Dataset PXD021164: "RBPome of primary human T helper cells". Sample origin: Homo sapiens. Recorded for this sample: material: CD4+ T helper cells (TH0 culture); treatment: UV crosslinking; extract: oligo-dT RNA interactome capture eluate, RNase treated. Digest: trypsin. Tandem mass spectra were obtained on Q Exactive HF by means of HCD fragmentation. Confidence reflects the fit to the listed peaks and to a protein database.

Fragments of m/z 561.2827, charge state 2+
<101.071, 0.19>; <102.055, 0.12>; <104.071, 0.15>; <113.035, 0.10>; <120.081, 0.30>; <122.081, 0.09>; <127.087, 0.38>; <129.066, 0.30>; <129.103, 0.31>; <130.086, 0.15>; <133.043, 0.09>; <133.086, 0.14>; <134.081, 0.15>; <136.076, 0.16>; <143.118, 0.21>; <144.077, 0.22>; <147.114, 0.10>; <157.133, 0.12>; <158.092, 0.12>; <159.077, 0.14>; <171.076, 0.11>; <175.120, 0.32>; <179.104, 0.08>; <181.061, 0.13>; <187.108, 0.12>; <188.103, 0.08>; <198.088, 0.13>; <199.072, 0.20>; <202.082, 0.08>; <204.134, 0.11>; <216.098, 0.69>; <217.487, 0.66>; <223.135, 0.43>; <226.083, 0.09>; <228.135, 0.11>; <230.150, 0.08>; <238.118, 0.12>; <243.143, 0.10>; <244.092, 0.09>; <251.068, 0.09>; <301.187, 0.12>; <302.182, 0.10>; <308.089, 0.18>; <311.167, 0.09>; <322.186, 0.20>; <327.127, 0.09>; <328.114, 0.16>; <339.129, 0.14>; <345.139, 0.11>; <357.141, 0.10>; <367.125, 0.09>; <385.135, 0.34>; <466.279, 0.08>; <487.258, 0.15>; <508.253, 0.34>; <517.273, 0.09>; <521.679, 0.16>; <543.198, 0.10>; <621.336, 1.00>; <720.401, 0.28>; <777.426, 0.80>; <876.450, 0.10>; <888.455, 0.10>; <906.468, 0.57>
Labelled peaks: 102.055 (Imm-E), 120.081 (Imm-F), 158.092 (y1-NH3), 175.120 (y1), 188.103 (a2), 198.088 (b2-H2O), 199.072 (b2-NH3), 216.098 (b2), 226.083 (int. NE-H2O), 244.092 (int. NE), 311.167 (y4^2), 322.186 (y2), 327.127 (b3-H2O), 328.114 (b3-NH3), 345.139 (b3), 385.135 (b4-NH3), 508.253 (y3), 621.336 (y4), 720.401 (y5), 777.426 (y6), 888.455 (y7-H2O), 906.468 (y7)
Sequence: TNEGVIE[+57.0215]FR
How sure: fairly high, 90%
Other candidates: none
Mods: carbamidomethylation on E7 | Chemical formula: C48H76N14O17 | Mass error: -0.4 ppm | Explained intensity: 49% | Bond coverage: 7 of 8 | Protein match: Serine/arginine-rich splicing factor 6 (SRSF6, Q13247) | Neutral mass: 1120.551 Da